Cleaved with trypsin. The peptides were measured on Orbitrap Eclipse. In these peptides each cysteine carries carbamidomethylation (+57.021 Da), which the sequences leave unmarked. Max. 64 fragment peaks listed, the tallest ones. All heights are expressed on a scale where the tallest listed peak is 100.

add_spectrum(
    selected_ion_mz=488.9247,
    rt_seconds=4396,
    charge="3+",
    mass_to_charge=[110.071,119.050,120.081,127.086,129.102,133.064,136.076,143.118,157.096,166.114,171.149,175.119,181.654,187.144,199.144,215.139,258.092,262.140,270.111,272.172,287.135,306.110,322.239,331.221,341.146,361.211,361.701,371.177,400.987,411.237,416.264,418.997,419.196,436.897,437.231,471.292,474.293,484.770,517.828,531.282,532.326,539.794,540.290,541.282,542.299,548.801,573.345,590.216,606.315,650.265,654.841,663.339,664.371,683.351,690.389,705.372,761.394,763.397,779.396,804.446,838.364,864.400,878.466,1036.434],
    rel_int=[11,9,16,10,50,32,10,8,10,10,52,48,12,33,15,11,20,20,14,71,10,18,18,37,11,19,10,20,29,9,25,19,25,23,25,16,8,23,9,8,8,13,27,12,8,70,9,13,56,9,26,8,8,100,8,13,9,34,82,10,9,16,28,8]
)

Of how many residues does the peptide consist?
12 residues.

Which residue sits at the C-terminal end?
Arginine, R.

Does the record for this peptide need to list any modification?
No.

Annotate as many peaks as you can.
- imm. F, 120.081
- a2, 129.102
- imm. Y, 136.076
- b2, 157.096
- y2++, 166.114
- y1, 175.119
- internal GPD, 270.111
- y2, 331.221
- internal PDQ, 341.146
- y5++, 361.701
- y6++, 411.237
- y10+++, 436.897
- y10+++ M+1, 437.231
- y7++, 484.770
- y8-H2O++, 539.794
- y8-NH3++, 540.290
- y8++, 548.801
- y9++, 606.315
- y10++, 654.841
- y11++, 683.351
- y5-NH3, 705.372
- y6-NH3, 804.446

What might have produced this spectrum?
VGPDQFVYLDRR
Confidence in the match: 0.99